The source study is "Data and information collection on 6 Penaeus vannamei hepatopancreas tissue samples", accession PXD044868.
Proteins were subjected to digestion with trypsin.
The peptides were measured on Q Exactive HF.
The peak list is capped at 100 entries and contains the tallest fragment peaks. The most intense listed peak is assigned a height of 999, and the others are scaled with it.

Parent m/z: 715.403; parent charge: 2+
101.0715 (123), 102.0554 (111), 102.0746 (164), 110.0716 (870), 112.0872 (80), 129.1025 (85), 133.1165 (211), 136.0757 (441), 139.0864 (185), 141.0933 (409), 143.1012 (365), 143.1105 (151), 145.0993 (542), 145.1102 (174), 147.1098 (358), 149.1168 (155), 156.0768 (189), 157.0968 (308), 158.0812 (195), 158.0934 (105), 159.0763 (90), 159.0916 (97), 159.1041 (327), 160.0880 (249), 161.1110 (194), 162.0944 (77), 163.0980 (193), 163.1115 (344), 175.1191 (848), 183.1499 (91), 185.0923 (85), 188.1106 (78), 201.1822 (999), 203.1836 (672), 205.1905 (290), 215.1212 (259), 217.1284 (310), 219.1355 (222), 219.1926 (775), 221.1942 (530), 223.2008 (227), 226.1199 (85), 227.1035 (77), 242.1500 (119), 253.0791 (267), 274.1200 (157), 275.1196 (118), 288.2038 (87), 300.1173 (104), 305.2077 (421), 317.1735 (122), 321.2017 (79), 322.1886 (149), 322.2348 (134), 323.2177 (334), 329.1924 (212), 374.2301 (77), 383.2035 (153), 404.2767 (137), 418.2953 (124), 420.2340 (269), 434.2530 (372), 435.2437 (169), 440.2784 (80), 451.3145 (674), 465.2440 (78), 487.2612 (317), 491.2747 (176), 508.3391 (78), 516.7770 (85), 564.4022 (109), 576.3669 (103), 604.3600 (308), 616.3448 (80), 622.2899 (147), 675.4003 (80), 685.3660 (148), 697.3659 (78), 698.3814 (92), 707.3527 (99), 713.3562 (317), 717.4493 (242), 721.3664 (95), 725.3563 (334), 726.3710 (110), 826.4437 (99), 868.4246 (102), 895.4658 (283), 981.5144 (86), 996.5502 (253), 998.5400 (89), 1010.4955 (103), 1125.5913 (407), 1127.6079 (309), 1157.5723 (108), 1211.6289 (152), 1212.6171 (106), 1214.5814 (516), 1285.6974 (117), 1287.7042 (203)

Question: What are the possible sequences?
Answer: [iTRAQ8plex]-EGLLPESPQR
Match confidence: secure, 99%

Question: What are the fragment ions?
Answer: 175.1191 -> y1, 434.2530 -> b1, 487.2612 -> y4, 713.3562 -> y6, 1127.6079 -> b8, 604.3600 -> b3, 996.5502 -> y9, 717.4493 -> b4, 491.2747 -> b2, 383.2035 -> y3-17, 101.0715 -> imm Q, 102.0554 -> imm E, 158.0934 -> y1-17, 576.3669 -> a3, 826.4437 -> y7, 112.0872 -> imm R-17

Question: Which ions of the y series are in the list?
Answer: y1, y4, y6, y7 and y9.

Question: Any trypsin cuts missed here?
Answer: No missed cleavages.